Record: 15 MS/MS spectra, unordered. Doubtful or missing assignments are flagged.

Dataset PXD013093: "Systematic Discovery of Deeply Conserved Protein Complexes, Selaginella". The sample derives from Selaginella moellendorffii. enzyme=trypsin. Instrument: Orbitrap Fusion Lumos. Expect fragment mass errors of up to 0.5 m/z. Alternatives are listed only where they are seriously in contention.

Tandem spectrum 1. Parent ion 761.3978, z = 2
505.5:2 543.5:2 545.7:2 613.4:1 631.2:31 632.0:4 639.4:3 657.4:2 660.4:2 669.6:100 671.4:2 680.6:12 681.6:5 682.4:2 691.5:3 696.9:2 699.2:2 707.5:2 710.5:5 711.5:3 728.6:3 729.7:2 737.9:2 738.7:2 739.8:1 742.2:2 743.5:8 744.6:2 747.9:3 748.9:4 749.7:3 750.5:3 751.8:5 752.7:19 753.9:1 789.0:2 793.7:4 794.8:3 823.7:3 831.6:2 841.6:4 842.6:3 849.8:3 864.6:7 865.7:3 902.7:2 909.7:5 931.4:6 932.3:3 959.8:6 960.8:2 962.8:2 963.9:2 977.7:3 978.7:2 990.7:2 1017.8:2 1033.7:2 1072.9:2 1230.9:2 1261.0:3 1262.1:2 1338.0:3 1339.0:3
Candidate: unassigned
Observed mass: 1520.781 Da

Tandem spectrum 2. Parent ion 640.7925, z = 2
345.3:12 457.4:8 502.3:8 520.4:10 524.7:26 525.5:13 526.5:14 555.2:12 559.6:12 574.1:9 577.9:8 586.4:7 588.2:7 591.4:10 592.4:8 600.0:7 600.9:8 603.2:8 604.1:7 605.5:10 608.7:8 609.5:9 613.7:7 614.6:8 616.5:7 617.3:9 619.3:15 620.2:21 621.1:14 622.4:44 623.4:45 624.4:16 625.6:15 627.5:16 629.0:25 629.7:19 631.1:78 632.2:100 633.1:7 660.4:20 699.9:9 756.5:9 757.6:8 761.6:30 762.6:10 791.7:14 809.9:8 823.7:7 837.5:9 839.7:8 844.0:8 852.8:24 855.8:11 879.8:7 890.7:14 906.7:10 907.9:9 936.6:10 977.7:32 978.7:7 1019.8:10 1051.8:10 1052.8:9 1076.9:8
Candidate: N(+0.98)GMSETTDVAVR (0.95)
Modifications: deamidation on N1
Observed mass: 1279.570 Da
Residues whose order the peaks leave open: N1-G2, A10-R12
Fragment annotation:
345.3 12 y3
457.4 8 ?
502.3 8 b5-18
520.4 10 b5
524.7 26 ?
525.5 13 ?
526.5 14 ?
555.2 12 y10^2+
559.6 12 y5
574.1 9 ?
577.9 8 ?
586.4 7 ?
588.2 7 ?
591.4 10 ?
592.4 8 ?
600.0 7 ?
600.9 8 ?
603.2 8 b6-18
604.1 7 ?
605.5 10 ?
608.7 8 ?
609.5 9 ?
613.7 7 ?
614.6 8 ?
616.5 7 ?
617.3 9 ?
619.3 15 ?
620.2 21 ?
621.1 14 ?
622.4 44 ?
623.4 45 ?
624.4 16 ?
625.6 15 ?
627.5 16 ?
629.0 25 ?
629.7 19 ?
631.1 78 ?
632.2 100 precursor-18^2+
633.1 7 ?
660.4 20 y6
699.9 9 ?
756.5 9 ?
757.6 8 ?
761.6 30 y7
762.6 10 y7 M+1
791.7 14 ?
809.9 8 ?
823.7 7 ?
837.5 9 b8
839.7 8 ?
844.0 8 ?
852.8 24 ?
855.8 11 ?
879.8 7 ?
890.7 14 y8
906.7 10 ?
907.9 9 ?
936.6 10 b9
977.7 32 y9
978.7 7 y9 M+1
1019.8 10 ?
1051.8 10 ?
1052.8 9 ?
1076.9 8 ?

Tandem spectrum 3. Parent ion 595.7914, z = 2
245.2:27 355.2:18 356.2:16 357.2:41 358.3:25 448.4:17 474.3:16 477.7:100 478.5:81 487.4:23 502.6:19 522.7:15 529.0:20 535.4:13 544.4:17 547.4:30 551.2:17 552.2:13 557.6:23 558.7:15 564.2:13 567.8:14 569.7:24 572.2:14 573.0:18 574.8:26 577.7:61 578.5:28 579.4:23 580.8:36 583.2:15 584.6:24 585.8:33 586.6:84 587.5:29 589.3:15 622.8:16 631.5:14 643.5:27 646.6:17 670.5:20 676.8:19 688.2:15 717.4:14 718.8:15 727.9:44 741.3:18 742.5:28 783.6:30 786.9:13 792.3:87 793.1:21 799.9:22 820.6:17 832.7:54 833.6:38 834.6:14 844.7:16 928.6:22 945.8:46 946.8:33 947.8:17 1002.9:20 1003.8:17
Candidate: DEIDAVVWDK as its M+1 isotope (0.99)
Modifications: none
Observed mass: 1189.568 Da (M+1 peak)
Residues whose order the peaks leave open: D1-E2, W8-K10
Fragment annotation:
245.2 27 b2
355.2 18 ?
356.2 16 ?
357.2 41 ?
358.3 25 b3
448.4 17 y3
474.3 16 ?
477.7 100 ?
478.5 81 ?
487.4 23 ?
502.6 19 ?
522.7 15 ?
529.0 20 ?
535.4 13 ?
544.4 17 b5
547.4 30 y4
551.2 17 ?
552.2 13 ?
557.6 23 ?
558.7 15 ?
564.2 13 ?
567.8 14 ?
569.7 24 ?
572.2 14 ?
573.0 18 ?
574.8 26 ?
577.7 61 ?
578.5 28 ?
579.4 23 ?
580.8 36 ?
583.2 15 ?
584.6 24 ?
585.8 33 ?
586.6 84 precursor-18^2+
587.5 29 ?
589.3 15 ?
622.8 16 ?
631.5 14 ?
643.5 27 b6
646.6 17 y5
670.5 20 ?
676.8 19 ?
688.2 15 ?
717.4 14 y6
718.8 15 ?
727.9 44 ?
741.3 18 ?
742.5 28 b7
783.6 30 ?
786.9 13 ?
792.3 87 ?
793.1 21 ?
799.9 22 ?
820.6 17 ?
832.7 54 y7
833.6 38 ?
834.6 14 ?
844.7 16 ?
928.6 22 b8 or y8-17
945.8 46 y8
946.8 33 y8 M+1
947.8 17 ?
1002.9 20 ?
1003.8 17 ?

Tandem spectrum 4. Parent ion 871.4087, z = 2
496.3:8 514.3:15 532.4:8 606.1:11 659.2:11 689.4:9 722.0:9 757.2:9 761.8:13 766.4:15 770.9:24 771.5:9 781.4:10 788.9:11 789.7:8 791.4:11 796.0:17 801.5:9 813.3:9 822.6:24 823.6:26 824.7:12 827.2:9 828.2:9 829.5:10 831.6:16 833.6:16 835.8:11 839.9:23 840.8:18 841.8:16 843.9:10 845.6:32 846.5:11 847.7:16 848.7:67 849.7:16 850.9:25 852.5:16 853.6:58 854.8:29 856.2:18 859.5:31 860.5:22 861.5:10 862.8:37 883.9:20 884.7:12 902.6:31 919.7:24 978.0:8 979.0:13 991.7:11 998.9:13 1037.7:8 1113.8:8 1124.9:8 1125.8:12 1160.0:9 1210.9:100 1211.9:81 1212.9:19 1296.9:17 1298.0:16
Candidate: AMQN(+0.98)GDSTLFQQTATK (0.25) / something unlisted (0.75)
Observed mass: 1740.803 Da
Fragment annotation:
496.3 8 ?
514.3 15 ?
532.4 8 ?
606.1 11 ?
659.2 11 ?
689.4 9 ?
722.0 9 ?
757.2 9 ?
761.8 13 ?
766.4 15 ?
770.9 24 y14^2+
771.5 9 ?
781.4 10 ?
788.9 11 ?
789.7 8 ?
791.4 11 ?
796.0 17 ?
801.5 9 ?
813.3 9 ?
822.6 24 ?
823.6 26 y7
824.7 12 y7 M+1
827.2 9 ?
828.2 9 ?
829.5 10 ?
831.6 16 ?
833.6 16 ?
835.8 11 ?
839.9 23 ?
840.8 18 ?
841.8 16 ?
843.9 10 ?
845.6 32 ?
846.5 11 ?
847.7 16 ?
848.7 67 ?
849.7 16 ?
850.9 25 ?
852.5 16 ?
853.6 58 ?
854.8 29 ?
856.2 18 ?
859.5 31 ?
860.5 22 ?
861.5 10 ?
862.8 37 precursor-18^2+
883.9 20 ?
884.7 12 ?
902.6 31 b9-17
919.7 24 b9 or y8-17
978.0 8 ?
979.0 13 ?
991.7 11 ?
998.9 13 ?
1037.7 8 y9
1113.8 8 ?
1124.9 8 y10
1125.8 12 ?
1160.0 9 ?
1210.9 100 ?
1211.9 81 ?
1212.9 19 ?
1296.9 17 y12
1298.0 16 y12 M+1

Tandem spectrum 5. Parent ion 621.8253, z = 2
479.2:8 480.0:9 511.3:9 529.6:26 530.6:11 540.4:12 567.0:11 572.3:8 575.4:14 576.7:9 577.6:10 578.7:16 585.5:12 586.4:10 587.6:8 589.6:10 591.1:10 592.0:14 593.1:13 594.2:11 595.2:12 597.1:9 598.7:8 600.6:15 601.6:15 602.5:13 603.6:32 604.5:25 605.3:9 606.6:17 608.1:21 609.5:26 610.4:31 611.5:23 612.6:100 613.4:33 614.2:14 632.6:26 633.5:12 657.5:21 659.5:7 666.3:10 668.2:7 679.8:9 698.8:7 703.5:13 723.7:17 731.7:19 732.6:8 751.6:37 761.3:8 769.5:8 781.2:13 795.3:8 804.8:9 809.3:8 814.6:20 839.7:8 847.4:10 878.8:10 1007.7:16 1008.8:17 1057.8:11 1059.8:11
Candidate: no peptide assigned
Observed mass: 1241.636 Da

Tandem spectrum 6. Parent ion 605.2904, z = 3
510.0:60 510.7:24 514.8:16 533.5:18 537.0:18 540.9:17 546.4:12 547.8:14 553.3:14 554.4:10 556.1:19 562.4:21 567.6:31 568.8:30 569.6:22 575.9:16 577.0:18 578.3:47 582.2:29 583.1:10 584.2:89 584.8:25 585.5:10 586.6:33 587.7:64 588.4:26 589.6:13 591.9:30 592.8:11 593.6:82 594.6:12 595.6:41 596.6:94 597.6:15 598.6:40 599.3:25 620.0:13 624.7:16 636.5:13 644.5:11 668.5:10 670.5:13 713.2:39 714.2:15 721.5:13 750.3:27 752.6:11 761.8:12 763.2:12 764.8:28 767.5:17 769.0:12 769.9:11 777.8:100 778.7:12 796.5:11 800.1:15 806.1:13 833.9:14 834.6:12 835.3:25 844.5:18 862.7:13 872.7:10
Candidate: M(+15.99)IEWKPW(+31.99)EVPEGHK (0.50) / M(+15.99)IEW(+31.99)KPWEVPEGHK (0.05) / something unlisted (0.45)
Localization is not certain.
Observed mass: 1812.849 Da
Fragment annotation, taking the likeliest candidate:
510.0 60 ?
510.7 24 ?
514.8 16 ?
533.5 18 ?
537.0 18 ?
540.9 17 ?
546.4 12 ?
547.8 14 ?
553.3 14 ?
554.4 10 ?
556.1 19 ?
562.4 21 ?
567.6 31 ?
568.8 30 ?
569.6 22 ?
575.9 16 ?
577.0 18 ?
578.3 47 ?
582.2 29 ?
583.1 10 ?
584.2 89 ?
584.8 25 ?
585.5 10 ?
586.6 33 ?
587.7 64 ?
588.4 26 ?
589.6 13 ?
591.9 30 ?
592.8 11 ?
593.6 82 ?
594.6 12 ?
595.6 41 ?
596.6 94 ?
597.6 15 ?
598.6 40 ?
599.3 25 ?
620.0 13 y10^2+
624.7 16 ?
636.5 13 ?
644.5 11 ?
668.5 10 ?
670.5 13 ?
713.2 39 y11^2+
714.2 15 ?
721.5 13 ?
750.3 27 ?
752.6 11 ?
761.8 12 ?
763.2 12 ?
764.8 28 ?
767.5 17 ?
769.0 12 ?
769.9 11 ?
777.8 100 y12^2+
778.7 12 ?
796.5 11 ?
800.1 15 ?
806.1 13 ?
833.9 14 ?
834.6 12 ?
835.3 25 ?
844.5 18 ?
862.7 13 ?
872.7 10 ?

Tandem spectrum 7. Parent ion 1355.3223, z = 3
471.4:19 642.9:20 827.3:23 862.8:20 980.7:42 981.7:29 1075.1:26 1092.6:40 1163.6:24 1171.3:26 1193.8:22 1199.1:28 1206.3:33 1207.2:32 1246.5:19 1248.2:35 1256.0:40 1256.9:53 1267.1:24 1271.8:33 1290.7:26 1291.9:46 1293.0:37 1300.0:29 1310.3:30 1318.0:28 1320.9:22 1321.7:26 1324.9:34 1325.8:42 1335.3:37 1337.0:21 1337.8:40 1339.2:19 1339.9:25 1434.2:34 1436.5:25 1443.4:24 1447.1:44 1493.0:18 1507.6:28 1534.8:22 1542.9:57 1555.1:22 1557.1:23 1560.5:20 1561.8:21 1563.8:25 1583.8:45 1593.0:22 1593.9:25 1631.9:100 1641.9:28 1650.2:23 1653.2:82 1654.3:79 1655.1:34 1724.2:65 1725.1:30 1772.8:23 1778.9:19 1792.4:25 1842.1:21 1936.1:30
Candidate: GAM(+15.99)EYTIVVAETANSPATLQYLAPYTGAALAEYFMYR as its M+1 isotope (0.80) / something unlisted (0.20)
Observed mass: 4062.945 Da (M+1 peak)
Fragment annotation:
471.4 19 ?
642.9 20 ?
827.3 23 y14^2+
862.8 20 y15^2+
980.7 42 b9
981.7 29 b9 M+1
1075.1 26 ?
1092.6 40 y8
1163.6 24 ?
1171.3 26 ?
1193.8 22 ?
1199.1 28 ?
1206.3 33 b23^2+
1207.2 32 ?
1246.5 19 ?
1248.2 35 ?
1256.0 40 y22^2+
1256.9 53 ?
1267.1 24 ?
1271.8 33 ?
1290.7 26 ?
1291.9 46 y11
1293.0 37 y11 M+1
1300.0 29 ?
1310.3 30 ?
1318.0 28 ?
1320.9 22 ?
1321.7 26 ?
1324.9 34 ?
1325.8 42 ?
1335.3 37 ?
1337.0 21 ?
1337.8 40 ?
1339.2 19 ?
1339.9 25 ?
1434.2 34 ?
1436.5 25 ?
1443.4 24 ?
1447.1 44 ?
1493.0 18 ?
1507.6 28 ?
1534.8 22 ?
1542.9 57 ?
1555.1 22 ?
1557.1 23 ?
1560.5 20 ?
1561.8 21 ?
1563.8 25 ?
1583.8 45 ?
1593.0 22 ?
1593.9 25 ?
1631.9 100 ?
1641.9 28 ?
1650.2 23 ?
1653.2 82 y14
1654.3 79 y14 M+1
1655.1 34 ?
1724.2 65 y15
1725.1 30 y15 M+1
1772.8 23 ?
1778.9 19 ?
1792.4 25 ?
1842.1 21 ?
1936.1 30 b19

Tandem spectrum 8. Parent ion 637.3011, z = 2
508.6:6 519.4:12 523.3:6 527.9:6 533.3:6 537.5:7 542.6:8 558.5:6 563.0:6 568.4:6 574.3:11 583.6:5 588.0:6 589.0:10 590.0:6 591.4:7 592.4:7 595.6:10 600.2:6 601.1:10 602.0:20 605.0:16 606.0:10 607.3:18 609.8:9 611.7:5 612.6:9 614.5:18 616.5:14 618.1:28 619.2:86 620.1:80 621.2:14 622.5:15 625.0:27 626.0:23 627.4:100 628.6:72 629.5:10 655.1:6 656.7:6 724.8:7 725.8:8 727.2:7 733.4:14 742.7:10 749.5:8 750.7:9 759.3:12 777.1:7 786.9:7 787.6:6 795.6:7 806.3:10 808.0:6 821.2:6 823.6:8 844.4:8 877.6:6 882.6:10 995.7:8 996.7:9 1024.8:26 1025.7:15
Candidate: TM(+15.99)FAGETSASVR as its M+1 isotope (0.98)
Modifications: oxidation on M2
Observed mass: 1272.588 Da (M+1 peak)
Residues whose order the peaks leave open: T1-A4, E6-T7, S8-R12
Fragment annotation:
508.6 6 ?
519.4 12 y5
523.3 6 ?
527.9 6 ?
533.3 6 ?
537.5 7 ?
542.6 8 ?
558.5 6 ?
563.0 6 ?
568.4 6 ?
574.3 11 ?
583.6 5 ?
588.0 6 ?
589.0 10 ?
590.0 6 ?
591.4 7 ?
592.4 7 ?
595.6 10 ?
600.2 6 ?
601.1 10 ?
602.0 20 ?
605.0 16 ?
606.0 10 ?
607.3 18 ?
609.8 9 ?
611.7 5 ?
612.6 9 ?
614.5 18 ?
616.5 14 ?
618.1 28 ?
619.2 86 ?
620.1 80 ?
621.2 14 ?
622.5 15 ?
625.0 27 ?
626.0 23 ?
627.4 100 precursor-18^2+
628.6 72 ?
629.5 10 ?
655.1 6 ?
656.7 6 ?
724.8 7 ?
725.8 8 ?
727.2 7 ?
733.4 14 ?
742.7 10 ?
749.5 8 y7
750.7 9 ?
759.3 12 ?
777.1 7 ?
786.9 7 ?
787.6 6 ?
795.6 7 ?
806.3 10 y8
808.0 6 ?
821.2 6 ?
823.6 8 ?
844.4 8 ?
877.6 6 ?
882.6 10 ?
995.7 8 ?
996.7 9 ?
1024.8 26 ?
1025.7 15 ?

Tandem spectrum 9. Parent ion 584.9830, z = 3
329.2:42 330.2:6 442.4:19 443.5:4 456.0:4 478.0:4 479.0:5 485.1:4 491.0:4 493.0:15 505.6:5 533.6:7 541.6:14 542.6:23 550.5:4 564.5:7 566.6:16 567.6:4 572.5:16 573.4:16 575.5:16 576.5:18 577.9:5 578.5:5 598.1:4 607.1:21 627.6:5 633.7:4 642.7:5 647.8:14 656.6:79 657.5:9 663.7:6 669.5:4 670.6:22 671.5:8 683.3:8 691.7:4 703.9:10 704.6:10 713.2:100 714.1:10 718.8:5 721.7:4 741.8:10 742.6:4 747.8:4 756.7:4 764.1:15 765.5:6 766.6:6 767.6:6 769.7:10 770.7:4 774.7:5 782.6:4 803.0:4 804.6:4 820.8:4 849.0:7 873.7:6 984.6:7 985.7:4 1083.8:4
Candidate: EVLHYNDLVEVLGPR (0.99)
Modifications: none
Observed mass: 1751.927 Da
Residues whose order the peaks leave open: E1-Y5, D7-L8, P14-R15
Fragment annotation:
329.2 42 y3
330.2 6 ?
442.4 19 y4
443.5 4 y4 M+1
456.0 4 ?
478.0 4 ?
479.0 5 ?
485.1 4 ?
491.0 4 ?
493.0 15 b8^2+
505.6 5 ?
533.6 7 ?
541.6 14 y5
542.6 23 b9^2+
550.5 4 ?
564.5 7 ?
566.6 16 ?
567.6 4 ?
572.5 16 ?
573.4 16 ?
575.5 16 ?
576.5 18 ?
577.9 5 ?
578.5 5 ?
598.1 4 ?
607.1 21 b10^2+
627.6 5 ?
633.7 4 ?
642.7 5 b5
647.8 14 b11-18^2+
656.6 79 b11^2+
657.5 9 ?
663.7 6 ?
669.5 4 ?
670.6 22 y6
671.5 8 y6 M+1
683.3 8 ?
691.7 4 ?
703.9 10 ?
704.6 10 ?
713.2 100 b12^2+
714.1 10 ?
718.8 5 ?
721.7 4 ?
741.8 10 b13^2+
742.6 4 ?
747.8 4 ?
756.7 4 b6
764.1 15 ?
765.5 6 ?
766.6 6 ?
767.6 6 ?
769.7 10 y7
770.7 4 y7 M+1
774.7 5 ?
782.6 4 ?
803.0 4 ?
804.6 4 ?
820.8 4 ?
849.0 7 ?
873.7 6 ?
984.6 7 b8
985.7 4 b8 M+1
1083.8 4 b9

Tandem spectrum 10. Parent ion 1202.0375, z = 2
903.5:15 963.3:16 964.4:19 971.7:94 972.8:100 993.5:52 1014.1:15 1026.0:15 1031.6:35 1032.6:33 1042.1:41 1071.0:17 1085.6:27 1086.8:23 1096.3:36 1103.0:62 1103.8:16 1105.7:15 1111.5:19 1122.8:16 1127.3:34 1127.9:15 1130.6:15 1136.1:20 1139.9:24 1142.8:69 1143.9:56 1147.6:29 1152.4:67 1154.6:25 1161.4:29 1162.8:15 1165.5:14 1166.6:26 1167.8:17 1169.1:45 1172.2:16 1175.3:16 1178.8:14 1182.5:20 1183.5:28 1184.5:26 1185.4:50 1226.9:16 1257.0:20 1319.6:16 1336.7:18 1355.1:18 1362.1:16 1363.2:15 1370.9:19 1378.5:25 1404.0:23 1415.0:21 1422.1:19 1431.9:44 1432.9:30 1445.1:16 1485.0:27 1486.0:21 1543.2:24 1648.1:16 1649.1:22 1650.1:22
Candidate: VYDYDVYNDLGNPDN(+0.98)DIELR (0.35) / VYDYDVYNDLGN(+0.98)PDNDIELR (0.25) / VYDYDVYN(+0.98)DLGNPDNDIELR (0.10) / something unlisted (0.30)
Localization is not certain.
Observed mass: 2402.060 Da
Fragment annotation, taking the likeliest candidate:
903.5 15 ?
963.3 16 ?
964.4 19 ?
971.7 94 ?
972.8 100 y8
993.5 52 ?
1014.1 15 ?
1026.0 15 ?
1031.6 35 ?
1032.6 33 ?
1042.1 41 ?
1071.0 17 ?
1085.6 27 ?
1086.8 23 ?
1096.3 36 ?
1103.0 62 ?
1103.8 16 ?
1105.7 15 ?
1111.5 19 ?
1122.8 16 ?
1127.3 34 ?
1127.9 15 ?
1130.6 15 b9-17
1136.1 20 ?
1139.9 24 ?
1142.8 69 ?
1143.9 56 ?
1147.6 29 b9
1152.4 67 ?
1154.6 25 ?
1161.4 29 ?
1162.8 15 ?
1165.5 14 ?
1166.6 26 ?
1167.8 17 ?
1169.1 45 ?
1172.2 16 ?
1175.3 16 ?
1178.8 14 ?
1182.5 20 ?
1183.5 28 ?
1184.5 26 ?
1185.4 50 ?
1226.9 16 ?
1257.0 20 ?
1319.6 16 ?
1336.7 18 ?
1355.1 18 ?
1362.1 16 ?
1363.2 15 ?
1370.9 19 ?
1378.5 25 ?
1404.0 23 ?
1415.0 21 ?
1422.1 19 ?
1431.9 44 b12
1432.9 30 b12 M+1
1445.1 16 ?
1485.0 27 ?
1486.0 21 ?
1543.2 24 ?
1648.1 16 ?
1649.1 22 y14
1650.1 22 y14 M+1

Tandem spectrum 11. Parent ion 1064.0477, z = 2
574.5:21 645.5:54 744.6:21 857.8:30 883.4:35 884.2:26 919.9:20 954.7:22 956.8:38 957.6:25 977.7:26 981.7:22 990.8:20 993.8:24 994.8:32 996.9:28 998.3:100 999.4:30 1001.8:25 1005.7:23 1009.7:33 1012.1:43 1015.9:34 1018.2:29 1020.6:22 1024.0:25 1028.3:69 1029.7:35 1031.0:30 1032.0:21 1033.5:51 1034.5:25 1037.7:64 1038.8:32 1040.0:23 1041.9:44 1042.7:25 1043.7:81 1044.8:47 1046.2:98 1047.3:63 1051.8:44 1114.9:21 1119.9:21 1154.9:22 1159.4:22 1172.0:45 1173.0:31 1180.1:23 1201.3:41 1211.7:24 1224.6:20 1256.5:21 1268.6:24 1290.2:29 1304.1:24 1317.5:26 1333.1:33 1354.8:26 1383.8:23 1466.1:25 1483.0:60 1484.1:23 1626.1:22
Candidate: DVQEQENLGAWLVAANTIR (0.75) / something unlisted (0.25)
Observed mass: 2126.081 Da
Fragment annotation:
574.5 21 y5
645.5 54 y6
744.6 21 y7
857.8 30 y8
883.4 35 ?
884.2 26 ?
919.9 20 ?
954.7 22 ?
956.8 38 b8
957.6 25 ?
977.7 26 ?
981.7 22 ?
990.8 20 ?
993.8 24 ?
994.8 32 ?
996.9 28 ?
998.3 100 ?
999.4 30 ?
1001.8 25 ?
1005.7 23 ?
1009.7 33 ?
1012.1 43 ?
1015.9 34 ?
1018.2 29 ?
1020.6 22 ?
1024.0 25 ?
1028.3 69 ?
1029.7 35 ?
1031.0 30 ?
1032.0 21 ?
1033.5 51 ?
1034.5 25 ?
1037.7 64 ?
1038.8 32 ?
1040.0 23 ?
1041.9 44 ?
1042.7 25 ?
1043.7 81 y9
1044.8 47 y9 M+1
1046.2 98 ?
1047.3 63 ?
1051.8 44 ?
1114.9 21 y10
1119.9 21 ?
1154.9 22 y11-17
1159.4 22 ?
1172.0 45 y11
1173.0 31 y11 M+1
1180.1 23 ?
1201.3 41 ?
1211.7 24 ?
1224.6 20 ?
1256.5 21 ?
1268.6 24 ?
1290.2 29 ?
1304.1 24 ?
1317.5 26 ?
1333.1 33 ?
1354.8 26 ?
1383.8 23 b12
1466.1 25 ?
1483.0 60 b13
1484.1 23 b13 M+1
1626.1 22 ?

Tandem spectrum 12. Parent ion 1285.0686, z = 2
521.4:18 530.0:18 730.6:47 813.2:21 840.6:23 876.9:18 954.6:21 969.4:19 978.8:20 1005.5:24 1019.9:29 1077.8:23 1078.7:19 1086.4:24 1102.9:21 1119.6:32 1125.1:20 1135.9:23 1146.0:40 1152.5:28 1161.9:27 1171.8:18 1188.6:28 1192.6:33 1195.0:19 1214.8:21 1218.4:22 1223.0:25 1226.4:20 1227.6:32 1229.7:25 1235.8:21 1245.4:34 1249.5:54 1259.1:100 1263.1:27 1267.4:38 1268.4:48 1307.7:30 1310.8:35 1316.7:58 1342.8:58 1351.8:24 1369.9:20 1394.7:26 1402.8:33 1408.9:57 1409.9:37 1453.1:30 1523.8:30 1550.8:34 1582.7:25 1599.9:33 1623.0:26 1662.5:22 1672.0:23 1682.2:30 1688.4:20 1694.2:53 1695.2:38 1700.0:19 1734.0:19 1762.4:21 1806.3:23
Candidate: no peptide assigned
Observed mass: 2568.123 Da

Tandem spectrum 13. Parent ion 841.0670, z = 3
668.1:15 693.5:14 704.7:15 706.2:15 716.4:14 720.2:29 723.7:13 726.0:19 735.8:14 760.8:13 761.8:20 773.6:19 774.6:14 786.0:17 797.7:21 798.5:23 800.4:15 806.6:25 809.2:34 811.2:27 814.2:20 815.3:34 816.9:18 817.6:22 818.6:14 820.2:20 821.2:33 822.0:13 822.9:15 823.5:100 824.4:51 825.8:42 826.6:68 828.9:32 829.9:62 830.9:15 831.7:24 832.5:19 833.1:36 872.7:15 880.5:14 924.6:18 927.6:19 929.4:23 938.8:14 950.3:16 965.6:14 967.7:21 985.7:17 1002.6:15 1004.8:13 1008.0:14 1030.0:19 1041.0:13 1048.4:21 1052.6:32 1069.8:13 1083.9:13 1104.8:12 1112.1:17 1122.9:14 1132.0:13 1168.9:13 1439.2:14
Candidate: none found
Observed mass: 2520.179 Da

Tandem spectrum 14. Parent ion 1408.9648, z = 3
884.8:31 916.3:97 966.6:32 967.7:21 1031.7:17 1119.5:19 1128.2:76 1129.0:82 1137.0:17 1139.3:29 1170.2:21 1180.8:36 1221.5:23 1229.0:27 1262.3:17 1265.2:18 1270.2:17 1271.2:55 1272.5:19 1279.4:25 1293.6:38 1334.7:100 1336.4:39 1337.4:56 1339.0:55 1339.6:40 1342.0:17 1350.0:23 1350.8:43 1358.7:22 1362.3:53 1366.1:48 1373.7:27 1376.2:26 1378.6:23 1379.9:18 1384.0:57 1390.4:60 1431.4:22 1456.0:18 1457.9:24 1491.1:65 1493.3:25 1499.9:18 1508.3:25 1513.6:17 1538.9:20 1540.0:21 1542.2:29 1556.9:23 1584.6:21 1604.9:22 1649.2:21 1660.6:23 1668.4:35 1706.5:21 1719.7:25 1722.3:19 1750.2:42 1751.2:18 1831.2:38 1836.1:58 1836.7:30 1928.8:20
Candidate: EPVEVTASDESVAN(+0.98)QPDAEPVEVPEEHAEDETVETTSEK as its M+1 isotope (0.35) / EPVEVTASDESVANQ(+0.98)PDAEPVEVPEEHAEDETVETTSEK as its M+1 isotope (0.10) / something unlisted (0.55)
Observed mass: 4223.873 Da (M+1 peak)
Fragment annotation, taking the likeliest candidate:
884.8 31 ?
916.3 97 ?
966.6 32 ?
967.7 21 ?
1031.7 17 ?
1119.5 19 ?
1128.2 76 y20^2+
1129.0 82 ?
1137.0 17 ?
1139.3 29 ?
1170.2 21 ?
1180.8 36 ?
1221.5 23 ?
1229.0 27 ?
1262.3 17 ?
1265.2 18 ?
1270.2 17 ?
1271.2 55 ?
1272.5 19 ?
1279.4 25 ?
1293.6 38 ?
1334.7 100 ?
1336.4 39 ?
1337.4 56 ?
1339.0 55 ?
1339.6 40 ?
1342.0 17 ?
1350.0 23 ?
1350.8 43 ?
1358.7 22 ?
1362.3 53 ?
1366.1 48 b26-18^2+ or y38^3+
1373.7 27 ?
1376.2 26 ?
1378.6 23 ?
1379.9 18 ?
1384.0 57 ?
1390.4 60 ?
1431.4 22 ?
1456.0 18 y26^2+
1457.9 24 ?
1491.1 65 y27^2+
1493.3 25 ?
1499.9 18 ?
1508.3 25 ?
1513.6 17 ?
1538.9 20 ?
1540.0 21 ?
1542.2 29 ?
1556.9 23 ?
1584.6 21 y29^2+
1604.9 22 y14
1649.2 21 ?
1660.6 23 ?
1668.4 35 ?
1706.5 21 y31^2+
1719.7 25 ?
1722.3 19 ?
1750.2 42 y32^2+
1751.2 18 ?
1831.2 38 ?
1836.1 58 y34^2+
1836.7 30 ?
1928.8 20 ?

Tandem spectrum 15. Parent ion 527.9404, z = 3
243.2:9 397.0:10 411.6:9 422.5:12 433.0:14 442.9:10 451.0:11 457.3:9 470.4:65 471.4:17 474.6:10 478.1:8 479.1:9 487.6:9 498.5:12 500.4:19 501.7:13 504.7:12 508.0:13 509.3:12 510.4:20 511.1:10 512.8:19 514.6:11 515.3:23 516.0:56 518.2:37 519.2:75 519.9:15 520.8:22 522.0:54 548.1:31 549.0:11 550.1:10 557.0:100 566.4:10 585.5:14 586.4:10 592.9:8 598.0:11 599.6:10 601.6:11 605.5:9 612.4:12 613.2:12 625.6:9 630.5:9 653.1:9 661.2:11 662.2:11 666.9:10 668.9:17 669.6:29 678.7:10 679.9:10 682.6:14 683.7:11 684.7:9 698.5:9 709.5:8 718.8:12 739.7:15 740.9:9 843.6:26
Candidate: HKDFPW(+31.99)GPDPLLK (0.90)
Modifications: dioxidation on W6
Organism: Selaginella moellendorffii
Observed mass: 1580.799 Da
Residues whose order the peaks leave open: H1-D3, F4-P5
Fragment annotation:
243.2 9 ?
397.0 10 ?
411.6 9 ?
422.5 12 b6^2+
433.0 14 ?
442.9 10 ?
451.0 11 b7^2+
457.3 9 ?
470.4 65 y4
471.4 17 y4 M+1
474.6 10 ?
478.1 8 ?
479.1 9 ?
487.6 9 ?
498.5 12 ?
500.4 19 ?
501.7 13 ?
504.7 12 ?
508.0 13 ?
509.3 12 ?
510.4 20 ?
511.1 10 ?
512.8 19 ?
514.6 11 ?
515.3 23 ?
516.0 56 ?
518.2 37 ?
519.2 75 y9-18^2+
519.9 15 ?
520.8 22 ?
522.0 54 precursor-18^3+
548.1 31 b9-18^2+
549.0 11 ?
550.1 10 ?
557.0 100 b9^2+
566.4 10 ?
585.5 14 y5
586.4 10 ?
592.9 8 ?
598.0 11 ?
599.6 10 ?
601.6 11 y10^2+
605.5 9 b10^2+
612.4 12 ?
613.2 12 ?
625.6 9 b5
630.5 9 ?
653.1 9 ?
661.2 11 ?
662.2 11 b11^2+
666.9 10 ?
668.9 17 ?
669.6 29 ?
678.7 10 ?
679.9 10 ?
682.6 14 y6
683.7 11 ?
684.7 9 ?
698.5 9 ?
709.5 8 ?
718.8 12 b12^2+
739.7 15 y7
740.9 9 y7 M+1
843.6 26 b6